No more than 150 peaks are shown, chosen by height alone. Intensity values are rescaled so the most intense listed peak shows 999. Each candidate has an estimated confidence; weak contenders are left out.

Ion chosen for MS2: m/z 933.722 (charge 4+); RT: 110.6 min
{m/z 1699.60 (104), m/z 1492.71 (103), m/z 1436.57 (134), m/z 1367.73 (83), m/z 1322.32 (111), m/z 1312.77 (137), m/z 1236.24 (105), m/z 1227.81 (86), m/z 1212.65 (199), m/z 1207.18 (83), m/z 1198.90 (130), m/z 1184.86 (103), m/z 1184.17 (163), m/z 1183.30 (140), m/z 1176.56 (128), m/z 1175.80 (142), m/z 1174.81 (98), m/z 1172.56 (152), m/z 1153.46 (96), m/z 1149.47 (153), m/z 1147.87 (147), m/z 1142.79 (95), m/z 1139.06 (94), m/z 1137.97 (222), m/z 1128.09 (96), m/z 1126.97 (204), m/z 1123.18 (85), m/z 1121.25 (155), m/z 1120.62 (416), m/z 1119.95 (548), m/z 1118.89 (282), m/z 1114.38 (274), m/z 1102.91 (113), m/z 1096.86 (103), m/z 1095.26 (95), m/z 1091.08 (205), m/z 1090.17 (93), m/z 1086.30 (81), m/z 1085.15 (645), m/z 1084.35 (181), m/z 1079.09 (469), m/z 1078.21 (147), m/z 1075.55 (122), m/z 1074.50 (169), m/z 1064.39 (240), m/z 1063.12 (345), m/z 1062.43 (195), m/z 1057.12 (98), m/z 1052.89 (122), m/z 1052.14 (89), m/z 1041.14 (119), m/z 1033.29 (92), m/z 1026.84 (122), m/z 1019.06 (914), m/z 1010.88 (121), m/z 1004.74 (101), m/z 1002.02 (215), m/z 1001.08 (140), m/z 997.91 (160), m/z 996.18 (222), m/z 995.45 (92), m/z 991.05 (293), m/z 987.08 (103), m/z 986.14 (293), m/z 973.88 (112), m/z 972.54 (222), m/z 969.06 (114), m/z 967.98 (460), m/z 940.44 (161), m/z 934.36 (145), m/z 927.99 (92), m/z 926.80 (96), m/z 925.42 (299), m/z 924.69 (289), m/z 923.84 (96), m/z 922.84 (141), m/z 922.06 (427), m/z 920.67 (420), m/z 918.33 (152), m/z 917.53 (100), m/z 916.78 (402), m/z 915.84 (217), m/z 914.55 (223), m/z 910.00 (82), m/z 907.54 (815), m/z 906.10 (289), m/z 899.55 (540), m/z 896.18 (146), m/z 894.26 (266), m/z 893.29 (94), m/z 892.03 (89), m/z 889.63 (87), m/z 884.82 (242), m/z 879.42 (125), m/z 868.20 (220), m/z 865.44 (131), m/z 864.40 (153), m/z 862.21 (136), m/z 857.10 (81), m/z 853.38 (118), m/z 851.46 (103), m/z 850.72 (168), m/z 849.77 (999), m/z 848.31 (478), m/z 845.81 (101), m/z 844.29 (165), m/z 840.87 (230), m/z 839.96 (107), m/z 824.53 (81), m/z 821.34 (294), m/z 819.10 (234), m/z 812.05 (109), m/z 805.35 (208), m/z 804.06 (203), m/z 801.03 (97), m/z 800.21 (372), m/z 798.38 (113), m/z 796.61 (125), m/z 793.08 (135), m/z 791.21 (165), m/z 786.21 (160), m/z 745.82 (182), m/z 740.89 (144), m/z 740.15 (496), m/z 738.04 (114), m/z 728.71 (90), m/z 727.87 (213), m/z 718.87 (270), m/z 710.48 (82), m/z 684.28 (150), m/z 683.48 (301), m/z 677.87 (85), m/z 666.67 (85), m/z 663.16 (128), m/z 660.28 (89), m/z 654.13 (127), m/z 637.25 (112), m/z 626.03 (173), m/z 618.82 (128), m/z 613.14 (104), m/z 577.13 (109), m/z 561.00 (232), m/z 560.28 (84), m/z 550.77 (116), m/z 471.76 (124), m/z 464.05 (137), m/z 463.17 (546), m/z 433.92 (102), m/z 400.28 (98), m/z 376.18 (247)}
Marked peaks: y18^2+ at 1019.06, y2 at 463.17, b13^2+ or y6-NH3 at 848.31, b8 at 1120.62, y1 at 376.18, y15^2+ at 884.82, y20^2+ at 1126.97, y19^2+ at 1062.43, b18^2+ at 1074.50, y2 isotope at 464.05, y4 at 663.16
Matches:
1. [TMT6plex]-TTTSEELEDMLESGNPAIFASGIIMDSSISK[TMT6plex] [99%]
Chemical formula: C154[13C]8H265N35[15N]2O58S2
Bonds covered: 9 of 30
Neutral mass: 3730.859 Da

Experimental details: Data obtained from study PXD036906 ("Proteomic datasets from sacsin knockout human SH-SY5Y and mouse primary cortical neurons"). Species: Mus musculus. The sample was digested using trypsin. MS/MS fragmentation: CID. Fragments were measured at unit resolution, so match them within 0.5 m/z.